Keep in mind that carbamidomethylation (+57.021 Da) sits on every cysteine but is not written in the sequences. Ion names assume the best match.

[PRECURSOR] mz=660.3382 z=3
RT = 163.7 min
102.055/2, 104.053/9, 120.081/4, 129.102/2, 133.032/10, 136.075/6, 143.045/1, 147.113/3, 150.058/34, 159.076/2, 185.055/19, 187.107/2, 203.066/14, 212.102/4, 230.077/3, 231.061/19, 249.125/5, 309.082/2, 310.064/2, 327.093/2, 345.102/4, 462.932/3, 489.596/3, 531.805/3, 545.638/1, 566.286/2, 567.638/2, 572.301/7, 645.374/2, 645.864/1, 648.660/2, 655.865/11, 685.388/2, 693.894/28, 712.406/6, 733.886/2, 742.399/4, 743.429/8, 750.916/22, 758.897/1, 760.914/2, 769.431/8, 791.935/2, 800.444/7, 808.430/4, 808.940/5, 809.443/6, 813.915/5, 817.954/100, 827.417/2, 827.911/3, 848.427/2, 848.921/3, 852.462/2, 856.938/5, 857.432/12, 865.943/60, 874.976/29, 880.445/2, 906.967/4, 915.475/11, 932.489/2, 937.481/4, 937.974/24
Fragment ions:
y1 +M: 150.058
y2 +V: 249.125
y11 2+: 655.865
y12 2+ +L: 712.406
y13 2+ +N: 769.431
y14 2+ +P: 817.954
y14 3+: 545.638
y15 2+ +N: 874.976
y16 2+ +D: 932.489
b2 +DD: 231.061
b3 +N: 345.102
b13 2+: 758.897
b14 2+ +V: 808.430
b15 2+ +D: 865.943
b16 2+ +V: 915.475
y13-NH3 2+: 760.914
y14-NH3 2+: 809.443
b3-H2O: 327.093
b15-H2O 2+: 856.938
b15-NH3 2+: 857.432
b16-NH3 2+: 906.967
a2: 203.066
int(NP): 212.102
int(DN): 230.077
E immonium: 102.055
M immonium: 104.053
Suggested sequence: DDNPNLPRLVRPEVDVM
Certainty: 99%
Modified residues: none
Chemical formula: C84H139N25O28S
Calculated monoisotopic mass: 1977.9942 Da
Mass error: -0.7 ppm
Species: Homo sapiens
Precursor neutral mass: 1977.993 Da
Order not shown by the fragments: P7-E13

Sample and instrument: The material is from Homo sapiens. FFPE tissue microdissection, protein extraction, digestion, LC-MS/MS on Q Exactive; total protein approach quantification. Conditions of this sample: material: colorectal tissue, microdissected cells (FFPE); clinical group: normal mucosa. Fragmented using HCD.